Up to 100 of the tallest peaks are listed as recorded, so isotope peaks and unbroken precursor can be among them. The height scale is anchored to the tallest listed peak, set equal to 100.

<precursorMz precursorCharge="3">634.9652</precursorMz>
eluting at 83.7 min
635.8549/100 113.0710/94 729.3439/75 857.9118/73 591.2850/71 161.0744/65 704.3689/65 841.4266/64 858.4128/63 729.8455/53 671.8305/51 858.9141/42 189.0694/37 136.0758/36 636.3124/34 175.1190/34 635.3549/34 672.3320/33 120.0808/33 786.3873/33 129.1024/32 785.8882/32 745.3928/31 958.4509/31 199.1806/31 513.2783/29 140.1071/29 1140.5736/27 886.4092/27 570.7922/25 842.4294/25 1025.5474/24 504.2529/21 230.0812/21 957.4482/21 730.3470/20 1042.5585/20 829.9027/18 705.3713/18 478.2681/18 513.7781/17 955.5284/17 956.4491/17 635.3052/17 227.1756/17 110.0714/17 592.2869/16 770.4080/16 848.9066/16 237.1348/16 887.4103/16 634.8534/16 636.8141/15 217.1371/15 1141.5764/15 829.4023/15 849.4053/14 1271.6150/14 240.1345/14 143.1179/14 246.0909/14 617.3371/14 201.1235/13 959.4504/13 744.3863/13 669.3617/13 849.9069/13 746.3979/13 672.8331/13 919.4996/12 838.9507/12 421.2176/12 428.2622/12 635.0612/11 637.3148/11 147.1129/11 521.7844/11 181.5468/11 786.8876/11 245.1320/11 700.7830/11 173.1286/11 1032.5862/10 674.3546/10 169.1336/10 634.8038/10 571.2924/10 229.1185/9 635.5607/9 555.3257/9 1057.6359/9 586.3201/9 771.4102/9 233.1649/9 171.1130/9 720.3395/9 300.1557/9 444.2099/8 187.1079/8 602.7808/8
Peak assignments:
  110.0714 imm. H
  161.0744 a(2)
  173.1286 SL-28 internal
  175.1190 y(1)
  189.0694 b(2)
  201.1235 SL internal
  229.1185 LD internal
  246.0909 b(3)
  300.1557 DK[+56.0262] internal
  421.2176 y(7)^2+
  504.2529 y(4)
  513.2783 y(8)^2+
  513.7781 y(8)^2+ isotope
  570.7922 y(9)^2+
  571.2924 y(9)^2+ isotope
  591.2850 y(5)
  592.2869 y(5) isotope
  671.8305 y(11)^2+
  672.3320 y(11)^2+ isotope
  672.8331 y(11)^2+ 2nd isotope
  704.3689 y(6)
  705.3713 y(6) isotope
  720.3395 y(12)-18^2+
  729.3439 y(12)^2+
  729.8455 y(12)^2+ isotope
  730.3470 y(12)^2+ 2nd isotope
  785.8882 y(13)^2+
  786.3873 y(13)^2+ isotope
  786.8876 y(13)^2+ 2nd isotope
  829.4023 y(14)^2+
  829.9027 y(14)^2+ isotope
  841.4266 y(7)
  842.4294 y(7) isotope
  848.9066 y(15)-18^2+
  849.4053 y(15)-18^2+ isotope
  849.9069 y(15)-18^2+ 2nd isotope
  857.9118 y(15)^2+
  858.4128 y(15)^2+ isotope
  858.9141 y(15)^2+ 2nd isotope
  1025.5474 y(8)
  1140.5736 y(9)
  1141.5764 y(9) isotope
  1271.6150 y(10)
Candidate: GMGSLDAMDK[+56.0262]HLSSQNR - high
Modified residues: propionylation on K10
Precursor mass error: +0.7 ppm
Share of listed intensity explained: 53%
Species: Homo sapiens
Neutral mass: 1901.874 Da

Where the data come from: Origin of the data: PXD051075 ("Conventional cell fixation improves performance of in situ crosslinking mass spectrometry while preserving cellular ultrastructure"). The study covers Escherichia coli and Homo sapiens. Recorded for this sample: strain: A549; material: cells; treatment: no fixation; dose: 1 mM labeling reagent; time: 30 min labeling; medium: Ham's F-12K with 10% FBS. Enzyme used for proteolysis: trypsin. MS2 spectra: HCD, acquired on Orbitrap Eclipse.